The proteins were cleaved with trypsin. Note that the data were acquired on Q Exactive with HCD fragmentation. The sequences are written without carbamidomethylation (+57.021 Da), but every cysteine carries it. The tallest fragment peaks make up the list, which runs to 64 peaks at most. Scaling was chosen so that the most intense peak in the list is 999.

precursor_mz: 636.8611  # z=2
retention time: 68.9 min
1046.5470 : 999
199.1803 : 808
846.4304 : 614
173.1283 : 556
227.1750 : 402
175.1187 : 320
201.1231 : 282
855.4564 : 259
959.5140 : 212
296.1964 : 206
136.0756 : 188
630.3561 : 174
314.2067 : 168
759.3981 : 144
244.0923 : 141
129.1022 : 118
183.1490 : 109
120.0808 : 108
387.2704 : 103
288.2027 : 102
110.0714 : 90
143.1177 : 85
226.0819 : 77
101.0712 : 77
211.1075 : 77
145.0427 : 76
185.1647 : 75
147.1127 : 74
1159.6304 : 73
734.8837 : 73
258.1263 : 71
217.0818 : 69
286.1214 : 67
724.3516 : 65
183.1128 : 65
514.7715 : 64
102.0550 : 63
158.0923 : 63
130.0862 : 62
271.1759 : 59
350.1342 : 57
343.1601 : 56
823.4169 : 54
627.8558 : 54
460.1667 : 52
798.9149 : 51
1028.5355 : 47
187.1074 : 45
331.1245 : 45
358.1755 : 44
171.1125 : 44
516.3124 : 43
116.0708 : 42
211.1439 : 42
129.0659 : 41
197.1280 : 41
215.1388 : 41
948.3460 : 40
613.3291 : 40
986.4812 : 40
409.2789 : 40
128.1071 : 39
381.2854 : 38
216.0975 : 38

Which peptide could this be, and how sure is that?
ILSLSENEVIR
Probability correct: 99%
Next best: none

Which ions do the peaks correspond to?
y1 = 175.12; y2 = 288.20; y3 = 387.27; y4 = 516.31; y5 = 630.36; y6 = 759.40; y7 = 846.43; y8 = 959.51; y9 = 1046.55; y10 = 1159.63; b2 = 227.18; b3 = 314.21; y1-NH3 = 158.09; y2-NH3 = 271.18; y5-NH3 = 613.33; y9-H2O = 1028.54; y9-H2O++ = 514.77; b3-H2O = 296.20; b4-H2O = 409.28; a2 = 199.18; parent-H2O++ = 627.86; internal LS-CO = 173.13; internal LS-H2O = 183.11; internal LS = 201.12; internal EN-CO = 216.10; internal SE = 217.08; internal EN-H2O = 226.08; internal EN = 244.09; internal SEN = 331.12; internal NEV = 343.16; internal SENE = 460.17; imm(E) = 102.06

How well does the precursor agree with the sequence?
The calculated m/z comes out at 636.8615, for an error of -0.7 ppm.

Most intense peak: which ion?
At m/z 1046.5470: y9, corresponding to the last 9 residues (SLSENEVIR), charge 1+.

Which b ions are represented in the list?
b2 and b3.

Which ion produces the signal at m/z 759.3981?
Assignment for m/z 759.3981: y6, i.e. the last 6 residues (ENEVIR), charge 1+.